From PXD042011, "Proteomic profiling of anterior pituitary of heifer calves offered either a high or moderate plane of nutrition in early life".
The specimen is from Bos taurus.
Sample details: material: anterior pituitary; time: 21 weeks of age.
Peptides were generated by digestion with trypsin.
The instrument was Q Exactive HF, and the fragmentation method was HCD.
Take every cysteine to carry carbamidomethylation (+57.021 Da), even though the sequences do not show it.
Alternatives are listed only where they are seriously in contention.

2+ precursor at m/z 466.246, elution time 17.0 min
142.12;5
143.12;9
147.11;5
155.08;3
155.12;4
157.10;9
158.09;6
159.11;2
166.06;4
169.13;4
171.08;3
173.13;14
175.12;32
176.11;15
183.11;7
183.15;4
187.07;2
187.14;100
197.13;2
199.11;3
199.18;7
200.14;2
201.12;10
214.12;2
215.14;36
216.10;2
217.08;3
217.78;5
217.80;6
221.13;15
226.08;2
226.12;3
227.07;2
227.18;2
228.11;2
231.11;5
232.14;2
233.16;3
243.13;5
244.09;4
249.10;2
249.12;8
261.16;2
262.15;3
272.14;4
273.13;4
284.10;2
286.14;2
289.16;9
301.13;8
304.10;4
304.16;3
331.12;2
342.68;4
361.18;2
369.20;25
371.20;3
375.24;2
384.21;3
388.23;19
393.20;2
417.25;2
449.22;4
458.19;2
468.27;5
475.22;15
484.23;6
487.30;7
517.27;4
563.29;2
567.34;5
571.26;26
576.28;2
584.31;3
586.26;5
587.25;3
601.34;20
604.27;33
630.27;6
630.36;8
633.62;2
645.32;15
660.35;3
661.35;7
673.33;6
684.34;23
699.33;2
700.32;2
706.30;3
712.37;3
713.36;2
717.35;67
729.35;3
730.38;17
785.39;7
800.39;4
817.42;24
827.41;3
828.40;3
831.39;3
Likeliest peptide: TLIENGER
Confidence: firm
Alternative assignments: none in contention
Formula: C38H66N12O15; Theoretical neutral mass: 930.4771 Da; Protein match: Nuclear pore glycoprotein p62 (NUP62, A0A3Q1M9H9); Protein positions: 362-369; Order not shown by the fragments: T1-L2
Interpreted peaks:
mz,ion
158.09,y1-NH3
175.12,y1
187.14,a2
197.13,b2-H2O
215.14,b2
304.16,y2
361.18,y3
458.19,y4-NH3
475.22,y4
586.26,y5-H2O
604.27,y5
700.32,y6-NH3
717.35,y6
Probably co-isolated: FTISDHGR, 2+, precursor 466.73. Ions: y2 232.14, b2 249.12, y3 369.20, y4 484.23, y5 571.26, y6 684.34, y7 785.39